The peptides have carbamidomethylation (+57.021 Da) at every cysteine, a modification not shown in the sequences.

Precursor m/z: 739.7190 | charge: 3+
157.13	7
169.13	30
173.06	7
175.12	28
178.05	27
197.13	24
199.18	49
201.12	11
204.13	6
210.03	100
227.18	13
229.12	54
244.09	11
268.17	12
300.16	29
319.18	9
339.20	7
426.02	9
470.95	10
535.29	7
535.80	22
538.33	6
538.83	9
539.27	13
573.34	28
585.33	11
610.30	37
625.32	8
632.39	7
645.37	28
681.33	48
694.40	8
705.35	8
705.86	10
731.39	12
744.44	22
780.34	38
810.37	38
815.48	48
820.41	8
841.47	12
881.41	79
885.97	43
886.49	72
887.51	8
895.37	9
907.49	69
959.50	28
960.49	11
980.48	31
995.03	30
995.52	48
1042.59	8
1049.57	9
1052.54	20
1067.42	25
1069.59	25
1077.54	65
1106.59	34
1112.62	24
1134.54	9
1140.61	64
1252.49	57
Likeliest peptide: IDAFGARPLQAPVAEAGQSYR
Assignment confidence: 0.99
Modified residues: none
Chemical formula: C98H153N29O30
Calculated mass: 2216.1338 Da
Precursor error: +0.6 ppm
Bonds covered: 13 of 20
Protein match: Anti-sigma factor FoxR (foxR, Q9I115)
Location: 214-234
Taxon: Pseudomonas aeruginosa
Matched peaks:
y1 175.12
y5 610.30
y6 681.33
y7 810.37
y8 881.41
y9 980.48
y10 1077.54
y10²⁺ 539.27
y17²⁺ 885.97
y18²⁺ 959.50
y19²⁺ 995.03
y20²⁺ 1052.54
b2 229.12
b3 300.16
b7 731.39
b10 1069.59
b10²⁺ 535.29
b11 1140.61
a2 201.12
a11 1112.62
int PV-CO 169.13
int PV 197.13
int APV 268.17
int PLQ 339.20
y19²⁺ M+1 995.52

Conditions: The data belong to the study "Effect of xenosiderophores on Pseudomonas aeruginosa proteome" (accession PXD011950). Sample source (organism): Pseudomonas aeruginosa PAO1. Cells lysed by sonication; protein precipitated with ammonium acetate in methanol, reduced, alkylated and digested with trypsin; nanoLC-MS/MS on an EASY-nLC 1000 with a Q Exactive Plus, label-free shotgun proteomics. Sample details: strain: PAO1; material: cell lysate; medium: iron-starvation medium. The enzyme used for digestion was trypsin.